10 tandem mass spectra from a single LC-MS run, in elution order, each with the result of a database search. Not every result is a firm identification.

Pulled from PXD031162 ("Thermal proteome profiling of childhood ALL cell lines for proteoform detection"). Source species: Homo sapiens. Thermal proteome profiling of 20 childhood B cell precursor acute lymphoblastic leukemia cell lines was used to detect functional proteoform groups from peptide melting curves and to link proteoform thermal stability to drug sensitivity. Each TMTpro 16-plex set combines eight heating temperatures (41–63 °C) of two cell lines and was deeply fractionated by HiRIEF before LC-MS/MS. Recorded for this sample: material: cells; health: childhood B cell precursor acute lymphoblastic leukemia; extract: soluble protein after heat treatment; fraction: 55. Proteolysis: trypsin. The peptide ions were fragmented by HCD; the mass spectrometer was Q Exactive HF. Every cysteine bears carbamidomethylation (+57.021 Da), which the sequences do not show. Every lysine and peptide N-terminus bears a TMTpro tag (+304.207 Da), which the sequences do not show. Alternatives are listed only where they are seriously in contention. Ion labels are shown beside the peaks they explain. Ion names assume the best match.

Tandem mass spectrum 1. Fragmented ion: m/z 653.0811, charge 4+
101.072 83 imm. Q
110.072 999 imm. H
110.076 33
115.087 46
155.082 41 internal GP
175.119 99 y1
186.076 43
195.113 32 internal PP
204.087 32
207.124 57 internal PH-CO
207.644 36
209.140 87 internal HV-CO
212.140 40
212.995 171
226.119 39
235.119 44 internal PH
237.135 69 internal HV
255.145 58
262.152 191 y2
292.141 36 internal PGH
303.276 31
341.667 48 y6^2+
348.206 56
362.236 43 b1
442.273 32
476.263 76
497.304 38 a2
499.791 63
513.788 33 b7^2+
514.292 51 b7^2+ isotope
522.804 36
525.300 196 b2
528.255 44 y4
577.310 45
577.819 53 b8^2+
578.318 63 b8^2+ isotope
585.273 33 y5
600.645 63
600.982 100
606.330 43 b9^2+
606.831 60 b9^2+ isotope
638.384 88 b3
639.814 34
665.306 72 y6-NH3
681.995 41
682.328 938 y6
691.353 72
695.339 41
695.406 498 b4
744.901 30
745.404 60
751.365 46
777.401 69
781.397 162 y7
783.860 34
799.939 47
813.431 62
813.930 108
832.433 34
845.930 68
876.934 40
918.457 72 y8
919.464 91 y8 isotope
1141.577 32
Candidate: GYLGPPHQGPPM[+15.9949]HHVPGHESR as its M+2 isotope 98%

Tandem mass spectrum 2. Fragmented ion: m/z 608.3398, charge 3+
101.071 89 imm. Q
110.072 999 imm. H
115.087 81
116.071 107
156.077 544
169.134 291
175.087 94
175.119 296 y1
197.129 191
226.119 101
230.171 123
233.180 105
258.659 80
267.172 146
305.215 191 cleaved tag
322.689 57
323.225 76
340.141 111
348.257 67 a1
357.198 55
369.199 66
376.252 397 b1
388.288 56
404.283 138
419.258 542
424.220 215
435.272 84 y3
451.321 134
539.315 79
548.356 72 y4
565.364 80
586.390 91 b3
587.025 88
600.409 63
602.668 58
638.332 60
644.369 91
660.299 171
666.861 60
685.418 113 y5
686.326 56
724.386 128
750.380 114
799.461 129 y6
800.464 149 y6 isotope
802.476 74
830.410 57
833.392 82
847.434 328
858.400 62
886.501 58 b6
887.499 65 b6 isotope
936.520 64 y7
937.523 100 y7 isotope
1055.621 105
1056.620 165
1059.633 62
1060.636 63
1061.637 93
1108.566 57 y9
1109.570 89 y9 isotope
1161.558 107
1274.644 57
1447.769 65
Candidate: APLQGDHNHLFIR as its M+1 isotope 90%

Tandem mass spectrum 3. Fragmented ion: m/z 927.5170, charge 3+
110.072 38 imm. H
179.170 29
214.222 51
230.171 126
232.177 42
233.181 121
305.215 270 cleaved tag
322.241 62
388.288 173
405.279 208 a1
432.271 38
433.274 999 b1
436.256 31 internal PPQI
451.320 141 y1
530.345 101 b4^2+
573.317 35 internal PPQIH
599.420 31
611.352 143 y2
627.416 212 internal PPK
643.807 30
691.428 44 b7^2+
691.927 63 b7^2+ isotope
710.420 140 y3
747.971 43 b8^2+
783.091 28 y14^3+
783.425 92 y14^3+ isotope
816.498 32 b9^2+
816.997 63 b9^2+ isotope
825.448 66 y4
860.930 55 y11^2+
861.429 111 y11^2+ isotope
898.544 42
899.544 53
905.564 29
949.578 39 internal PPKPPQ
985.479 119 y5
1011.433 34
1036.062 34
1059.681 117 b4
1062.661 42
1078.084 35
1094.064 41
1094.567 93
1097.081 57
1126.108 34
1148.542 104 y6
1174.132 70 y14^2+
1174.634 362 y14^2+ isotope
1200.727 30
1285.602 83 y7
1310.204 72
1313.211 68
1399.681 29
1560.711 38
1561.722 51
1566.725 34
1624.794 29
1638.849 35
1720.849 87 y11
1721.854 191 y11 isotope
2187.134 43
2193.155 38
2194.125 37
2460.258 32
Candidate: QPPKPPQIHYCDVCK as its M+1 isotope 99%

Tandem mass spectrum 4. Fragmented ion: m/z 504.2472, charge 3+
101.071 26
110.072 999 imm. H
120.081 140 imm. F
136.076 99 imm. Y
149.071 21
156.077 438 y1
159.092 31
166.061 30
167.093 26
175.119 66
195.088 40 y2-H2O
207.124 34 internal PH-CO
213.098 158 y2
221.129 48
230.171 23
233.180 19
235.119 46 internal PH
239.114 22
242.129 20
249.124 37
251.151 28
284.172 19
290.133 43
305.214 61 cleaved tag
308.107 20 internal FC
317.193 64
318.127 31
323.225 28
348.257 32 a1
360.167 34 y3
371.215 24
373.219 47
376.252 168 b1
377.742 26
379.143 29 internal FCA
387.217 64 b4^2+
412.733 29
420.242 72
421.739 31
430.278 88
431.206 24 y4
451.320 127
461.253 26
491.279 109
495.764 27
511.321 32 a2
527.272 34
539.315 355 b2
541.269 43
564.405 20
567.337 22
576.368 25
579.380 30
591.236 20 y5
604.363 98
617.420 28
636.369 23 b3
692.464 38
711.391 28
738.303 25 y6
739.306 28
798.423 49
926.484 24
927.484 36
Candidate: AYPHFCAFGH 99%

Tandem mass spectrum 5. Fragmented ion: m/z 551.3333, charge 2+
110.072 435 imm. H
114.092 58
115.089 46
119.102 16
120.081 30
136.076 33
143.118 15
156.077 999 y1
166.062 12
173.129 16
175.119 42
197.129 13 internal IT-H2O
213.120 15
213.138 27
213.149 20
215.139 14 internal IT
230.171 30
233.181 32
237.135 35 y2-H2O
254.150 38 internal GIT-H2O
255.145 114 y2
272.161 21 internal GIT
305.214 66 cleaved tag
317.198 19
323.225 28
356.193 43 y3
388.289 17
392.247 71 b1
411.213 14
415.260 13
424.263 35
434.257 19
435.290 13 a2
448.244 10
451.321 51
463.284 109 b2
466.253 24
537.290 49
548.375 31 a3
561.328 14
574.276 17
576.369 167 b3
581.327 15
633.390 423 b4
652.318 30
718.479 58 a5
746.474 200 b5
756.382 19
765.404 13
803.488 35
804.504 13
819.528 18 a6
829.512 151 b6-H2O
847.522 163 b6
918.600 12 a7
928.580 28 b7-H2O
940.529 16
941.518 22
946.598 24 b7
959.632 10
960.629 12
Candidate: SALGITVH 99%

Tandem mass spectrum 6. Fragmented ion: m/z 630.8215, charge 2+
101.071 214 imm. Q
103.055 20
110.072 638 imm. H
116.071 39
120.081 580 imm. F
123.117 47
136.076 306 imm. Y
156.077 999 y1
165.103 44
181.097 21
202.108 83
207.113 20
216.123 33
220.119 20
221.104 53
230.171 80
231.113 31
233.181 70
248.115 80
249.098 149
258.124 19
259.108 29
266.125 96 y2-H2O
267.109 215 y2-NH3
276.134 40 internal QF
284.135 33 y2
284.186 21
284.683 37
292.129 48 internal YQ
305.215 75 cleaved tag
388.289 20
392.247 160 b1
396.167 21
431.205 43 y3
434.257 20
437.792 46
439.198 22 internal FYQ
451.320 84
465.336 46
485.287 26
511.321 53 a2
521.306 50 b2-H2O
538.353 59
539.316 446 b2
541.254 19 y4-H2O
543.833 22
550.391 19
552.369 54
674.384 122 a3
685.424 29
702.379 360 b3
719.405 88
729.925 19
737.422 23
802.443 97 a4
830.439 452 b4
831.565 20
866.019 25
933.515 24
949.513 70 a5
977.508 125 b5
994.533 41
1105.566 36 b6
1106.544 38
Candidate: SFYQFQH 98%

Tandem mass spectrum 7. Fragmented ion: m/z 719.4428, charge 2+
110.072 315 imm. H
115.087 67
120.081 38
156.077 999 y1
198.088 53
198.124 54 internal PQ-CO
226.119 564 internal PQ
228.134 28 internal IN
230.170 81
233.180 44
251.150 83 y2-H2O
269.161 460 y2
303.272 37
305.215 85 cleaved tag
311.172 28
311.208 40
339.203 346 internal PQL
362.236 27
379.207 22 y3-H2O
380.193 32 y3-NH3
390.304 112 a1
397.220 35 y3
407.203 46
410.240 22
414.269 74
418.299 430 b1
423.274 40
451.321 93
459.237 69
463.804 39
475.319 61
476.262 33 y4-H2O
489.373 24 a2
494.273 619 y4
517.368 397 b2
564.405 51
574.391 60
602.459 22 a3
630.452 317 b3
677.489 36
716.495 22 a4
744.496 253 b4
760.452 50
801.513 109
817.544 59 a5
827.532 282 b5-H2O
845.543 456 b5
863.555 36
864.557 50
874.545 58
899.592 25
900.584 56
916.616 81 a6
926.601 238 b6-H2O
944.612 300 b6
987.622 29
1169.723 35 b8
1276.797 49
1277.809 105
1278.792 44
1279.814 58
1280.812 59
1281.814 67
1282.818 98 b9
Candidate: IVINTVPQLH 99%

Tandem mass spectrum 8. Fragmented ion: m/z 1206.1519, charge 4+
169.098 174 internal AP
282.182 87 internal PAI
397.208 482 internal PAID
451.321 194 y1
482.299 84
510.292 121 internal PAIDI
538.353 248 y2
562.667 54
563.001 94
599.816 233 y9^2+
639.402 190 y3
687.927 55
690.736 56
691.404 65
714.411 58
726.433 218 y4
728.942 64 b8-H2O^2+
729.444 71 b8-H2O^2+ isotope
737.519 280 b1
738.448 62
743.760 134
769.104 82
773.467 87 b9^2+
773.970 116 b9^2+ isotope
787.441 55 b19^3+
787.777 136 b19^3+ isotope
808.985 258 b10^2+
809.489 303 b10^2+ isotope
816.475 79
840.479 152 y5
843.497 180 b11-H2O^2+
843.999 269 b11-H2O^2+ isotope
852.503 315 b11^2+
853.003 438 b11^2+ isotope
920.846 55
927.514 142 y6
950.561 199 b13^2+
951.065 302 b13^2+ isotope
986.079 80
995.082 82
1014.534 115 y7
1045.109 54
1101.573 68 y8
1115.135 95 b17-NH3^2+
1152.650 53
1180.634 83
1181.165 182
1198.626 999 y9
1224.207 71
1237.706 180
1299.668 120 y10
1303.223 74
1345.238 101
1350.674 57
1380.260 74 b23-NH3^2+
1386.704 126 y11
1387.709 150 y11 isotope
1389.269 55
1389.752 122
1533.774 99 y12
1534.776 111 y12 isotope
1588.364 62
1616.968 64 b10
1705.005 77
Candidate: KPHTSLTTAASPVSTSAGGIMTAPAIDIFSTPSSSNSTSK as its M+3 isotope 90%

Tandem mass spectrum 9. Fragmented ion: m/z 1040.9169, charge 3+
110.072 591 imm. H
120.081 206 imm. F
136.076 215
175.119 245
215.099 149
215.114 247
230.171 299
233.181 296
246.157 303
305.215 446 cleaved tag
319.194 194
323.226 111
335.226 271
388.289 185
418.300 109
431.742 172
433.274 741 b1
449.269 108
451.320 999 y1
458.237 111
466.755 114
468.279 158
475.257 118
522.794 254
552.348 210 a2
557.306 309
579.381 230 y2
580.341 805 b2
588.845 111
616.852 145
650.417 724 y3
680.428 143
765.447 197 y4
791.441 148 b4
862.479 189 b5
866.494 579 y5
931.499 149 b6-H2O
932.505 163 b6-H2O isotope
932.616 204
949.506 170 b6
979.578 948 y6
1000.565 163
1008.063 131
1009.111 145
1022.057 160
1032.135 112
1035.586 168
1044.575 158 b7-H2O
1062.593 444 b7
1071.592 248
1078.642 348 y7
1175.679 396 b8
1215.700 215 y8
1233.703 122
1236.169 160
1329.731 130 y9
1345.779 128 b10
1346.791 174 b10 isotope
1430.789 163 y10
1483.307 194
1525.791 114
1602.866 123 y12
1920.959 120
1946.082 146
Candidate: QFPNASLIGLTATATNHVLTDAQK as its M+1 isotope 35%; alternatively QFPNASLIGLTATATN[+0.9840]HVLTDAQK 20%
The extra dalton could be deamidation or an isotope peak.

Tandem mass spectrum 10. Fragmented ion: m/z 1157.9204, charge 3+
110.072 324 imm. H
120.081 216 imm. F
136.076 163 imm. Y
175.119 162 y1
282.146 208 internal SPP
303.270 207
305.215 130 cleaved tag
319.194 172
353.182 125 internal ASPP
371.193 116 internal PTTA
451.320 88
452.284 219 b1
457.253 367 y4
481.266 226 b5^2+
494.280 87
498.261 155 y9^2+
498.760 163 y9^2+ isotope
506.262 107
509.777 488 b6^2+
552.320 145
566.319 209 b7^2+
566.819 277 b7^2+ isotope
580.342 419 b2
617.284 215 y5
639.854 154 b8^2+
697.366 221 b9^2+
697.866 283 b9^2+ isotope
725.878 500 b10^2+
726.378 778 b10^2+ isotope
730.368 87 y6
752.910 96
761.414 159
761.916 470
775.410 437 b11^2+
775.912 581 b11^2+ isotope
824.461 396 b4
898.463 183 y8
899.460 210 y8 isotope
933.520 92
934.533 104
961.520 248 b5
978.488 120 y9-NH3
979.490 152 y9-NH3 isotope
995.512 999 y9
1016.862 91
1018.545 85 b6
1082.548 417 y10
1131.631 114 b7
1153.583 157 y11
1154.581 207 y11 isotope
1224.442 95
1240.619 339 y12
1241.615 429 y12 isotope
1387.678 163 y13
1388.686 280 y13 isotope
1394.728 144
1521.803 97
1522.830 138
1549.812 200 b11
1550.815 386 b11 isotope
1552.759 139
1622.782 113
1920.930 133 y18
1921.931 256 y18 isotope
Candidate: FQPFHGLFDGVPTTAYFSASPPALCPQGR as its M+2 isotope 99%